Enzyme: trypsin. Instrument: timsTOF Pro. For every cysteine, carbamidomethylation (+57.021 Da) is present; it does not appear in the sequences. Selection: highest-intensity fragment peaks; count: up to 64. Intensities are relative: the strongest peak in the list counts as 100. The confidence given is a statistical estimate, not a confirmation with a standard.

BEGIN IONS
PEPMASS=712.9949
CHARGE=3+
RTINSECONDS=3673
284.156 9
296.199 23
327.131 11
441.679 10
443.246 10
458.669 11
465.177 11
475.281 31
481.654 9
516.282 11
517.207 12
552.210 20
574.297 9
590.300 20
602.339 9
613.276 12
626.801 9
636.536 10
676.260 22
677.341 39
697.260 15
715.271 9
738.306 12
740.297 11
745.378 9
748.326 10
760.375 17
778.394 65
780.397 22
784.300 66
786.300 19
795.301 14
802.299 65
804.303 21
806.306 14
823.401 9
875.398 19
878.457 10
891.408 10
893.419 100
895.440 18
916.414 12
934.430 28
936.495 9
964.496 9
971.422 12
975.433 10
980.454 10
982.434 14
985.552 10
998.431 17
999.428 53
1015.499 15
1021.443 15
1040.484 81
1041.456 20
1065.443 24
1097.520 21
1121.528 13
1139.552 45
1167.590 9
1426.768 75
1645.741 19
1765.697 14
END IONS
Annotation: 475.281 is y4, 590.300 is y5, 677.341 is y6, 778.394 is y7, 893.419 is y8, 1040.484 is y9, 1139.552 is y10, 465.177 is b4, 552.210 is b5, 715.271 is b6, 802.299 is b7, 998.431 is b9, 1097.520 is b10, 760.375 is y7-H2O, 875.398 is y8-H2O, 1121.528 is y10-H2O, 697.260 is b6-H2O, 738.306 is b7-CH4SO, 784.300 is b7-H2O, 934.430 is b9-CH4SO, 284.156 is int. SPV
Candidates:
* M(ox)LGM(ox)SYSPVVFDTSDQTVK: secure
Formula: C92H145N21O33S2
Calculated mass: 2135.9755 Da
Intensity explained: 51%
Backbone bonds with an ion: 11 of 18
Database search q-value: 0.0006
Neutral mass: 2135.963 Da
Order not fixed by the main ion series: M1-M4, P8-V9, Q16-K19